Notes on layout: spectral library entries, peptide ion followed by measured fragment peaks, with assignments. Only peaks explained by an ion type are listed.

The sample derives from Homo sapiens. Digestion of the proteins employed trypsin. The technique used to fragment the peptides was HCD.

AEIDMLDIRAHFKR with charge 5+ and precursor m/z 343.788
110.071: 10% (H immonium)
120.081: 16% (F immonium)
173.092: 39% (a2)
175.119: 35% (y1)
201.087: 57% (b2)
201.123: 13% (int(ID-CO))
225.648: 18% (y3++)
229.118: 11% (int(ID))
294.174: 5% (y4++)
303.213: 13% (y2)
309.859: 100% (y7+++)
314.170: 11% (b3)
348.201: 46% (y8+++)
385.896: 67% (y9+++)
399.229: 7% (y6-NH3++)
407.743: 10% (y6++)
429.197: 22% (b4)
450.283: 36% (y3)
455.772: 9% (y7-NH3++)
464.285: 86% (y7++)
478.288: 8% (int(IRAH))
513.287: 11% (y8-NH3++)
521.798: 87% (y8++)
578.340: 15% (y9++)
658.376: 6% (y5)
Match confidence: 99%